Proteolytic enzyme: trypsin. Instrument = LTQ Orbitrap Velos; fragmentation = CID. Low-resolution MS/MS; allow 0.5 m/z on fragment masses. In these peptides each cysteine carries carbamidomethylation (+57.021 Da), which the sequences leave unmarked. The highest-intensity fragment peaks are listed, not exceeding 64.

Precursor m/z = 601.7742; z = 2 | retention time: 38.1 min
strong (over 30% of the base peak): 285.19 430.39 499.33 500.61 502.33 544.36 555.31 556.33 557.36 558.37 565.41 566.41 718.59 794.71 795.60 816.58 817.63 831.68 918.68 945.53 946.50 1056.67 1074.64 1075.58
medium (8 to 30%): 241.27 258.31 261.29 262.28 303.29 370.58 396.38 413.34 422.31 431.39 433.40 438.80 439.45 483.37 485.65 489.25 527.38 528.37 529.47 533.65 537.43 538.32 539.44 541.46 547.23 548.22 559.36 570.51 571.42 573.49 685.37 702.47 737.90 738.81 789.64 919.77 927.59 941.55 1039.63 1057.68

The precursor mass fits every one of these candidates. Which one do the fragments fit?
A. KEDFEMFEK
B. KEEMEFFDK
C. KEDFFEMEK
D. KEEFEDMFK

Selected: B, KEEMEFFDK. Looking at matched b and y ions, we get 7 for A, 12 for B, 7 for C and 7 for D.

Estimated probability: 0.99
Marked peaks: y2 +DK 262.28, y4 +FF 556.33, y5 +E 685.37, y6 +M 816.58, y7 +E 945.53, y8 +E 1074.64, b2 +KE 258.31, b6 794.71, b7 +F 941.55, b8 +D 1056.67, y4-NH3 539.44, y7-H2O 927.59, b2-NH3 241.27, b8-NH3 1039.63, b6 13C 795.60, y6 13C 817.63, y7 13C 946.50, b8 13C 1057.68, y8 13C 1075.58